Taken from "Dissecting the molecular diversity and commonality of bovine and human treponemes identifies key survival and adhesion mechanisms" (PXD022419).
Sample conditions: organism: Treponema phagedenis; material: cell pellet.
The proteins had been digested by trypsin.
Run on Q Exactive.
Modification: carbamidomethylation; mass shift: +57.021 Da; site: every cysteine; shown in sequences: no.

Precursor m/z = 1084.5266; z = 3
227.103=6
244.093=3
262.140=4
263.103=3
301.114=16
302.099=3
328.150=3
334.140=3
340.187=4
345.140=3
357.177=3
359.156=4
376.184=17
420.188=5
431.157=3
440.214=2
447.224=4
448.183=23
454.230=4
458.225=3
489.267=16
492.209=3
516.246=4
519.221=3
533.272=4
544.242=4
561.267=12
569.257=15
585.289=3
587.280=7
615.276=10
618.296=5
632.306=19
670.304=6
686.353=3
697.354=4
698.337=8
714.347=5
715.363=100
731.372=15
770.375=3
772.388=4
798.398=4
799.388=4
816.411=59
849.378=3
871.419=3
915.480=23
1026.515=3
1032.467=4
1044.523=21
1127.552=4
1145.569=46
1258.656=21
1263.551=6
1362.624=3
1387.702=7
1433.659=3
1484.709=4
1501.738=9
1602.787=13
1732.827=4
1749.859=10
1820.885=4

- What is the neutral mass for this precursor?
  The value is 3250.558 Da, the product of (m/z − 1.00728) and 3.

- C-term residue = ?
  K, that is, lysine.

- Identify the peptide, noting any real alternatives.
  * NADFIAVGEDIANTAFTNELTEVTPELNDK - very high

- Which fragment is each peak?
  227.103 internal PE, 244.093 internal NE, 262.140 y2, 263.103 internal DF, 301.114 b3, 302.099 internal GED, 328.150 internal TPE, 334.140 internal ADF, 340.187 internal PEL, 345.140 internal TNE, 357.177 internal NEL, 359.156 y3-NH3, 376.184 y3, 420.188 a4, 431.157 b4-NH3, 447.224 internal ADFI, 448.183 b4, 454.230 internal PELN, 458.225 internal TNEL, 489.267 y4, 492.209 internal FTNE, 533.272 a5, 544.242 b5-NH3, 561.267 b5, 569.257 internal PELND, 615.276 b6-NH3, 632.306 b6, 697.354 y6-H2O, 698.337 y6-NH3, 714.347 b7-NH3, 715.363 y6, 731.372 b7, 798.398 y7-H2O, 799.388 y7-NH3, 816.411 y7, 915.480 y8, 1026.515 y9-H2O, 1032.467 b10, 1044.523 y9, 1258.656 y11, 1387.702 y12, 1484.709 b15-H2O, 1501.738 y13, 1602.787 y14, 1732.827 b17-H2O, 1749.859 y15, 1820.885 y16